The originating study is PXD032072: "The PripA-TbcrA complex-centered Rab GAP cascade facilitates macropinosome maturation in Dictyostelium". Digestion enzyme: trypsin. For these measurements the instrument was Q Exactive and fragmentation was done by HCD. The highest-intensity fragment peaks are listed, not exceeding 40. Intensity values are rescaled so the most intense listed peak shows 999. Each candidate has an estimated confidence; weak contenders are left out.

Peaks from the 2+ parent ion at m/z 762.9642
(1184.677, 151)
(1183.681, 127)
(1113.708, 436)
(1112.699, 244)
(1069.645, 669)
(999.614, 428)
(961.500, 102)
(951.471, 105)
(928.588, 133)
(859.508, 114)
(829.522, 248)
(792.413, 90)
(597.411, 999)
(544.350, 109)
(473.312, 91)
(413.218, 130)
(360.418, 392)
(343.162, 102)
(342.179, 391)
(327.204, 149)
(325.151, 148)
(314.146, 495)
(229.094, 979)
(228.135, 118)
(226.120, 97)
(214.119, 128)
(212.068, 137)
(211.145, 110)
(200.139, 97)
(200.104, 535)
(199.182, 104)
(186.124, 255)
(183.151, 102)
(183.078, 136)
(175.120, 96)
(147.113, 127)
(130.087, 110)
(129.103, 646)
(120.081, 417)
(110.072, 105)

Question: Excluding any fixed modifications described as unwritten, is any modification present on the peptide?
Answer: No, nothing to report.

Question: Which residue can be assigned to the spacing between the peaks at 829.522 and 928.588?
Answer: Gap 99.066: valine (V), residue mass 99.068.

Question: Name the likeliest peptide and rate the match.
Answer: AQNVLAVTAIANIVK - 99%

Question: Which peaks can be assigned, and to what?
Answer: 129.103 y1-H2O, 200.104 b2, 314.146 b3, 999.614 y10, 342.179 internal QNV, 829.522 y8, 1112.699 y11, 327.204 internal NVL, 183.078 b2-NH3, 928.588 y9, 413.218 b4, 147.113 y1, 130.087 y1-NH3, 544.350 y5, 473.312 y4

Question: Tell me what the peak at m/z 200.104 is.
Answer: That peak, m/z 200.104, is b2: the first 2 residues (AQ), charge 1+.

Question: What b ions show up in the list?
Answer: b2, b3 and b4.

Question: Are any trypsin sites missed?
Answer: None.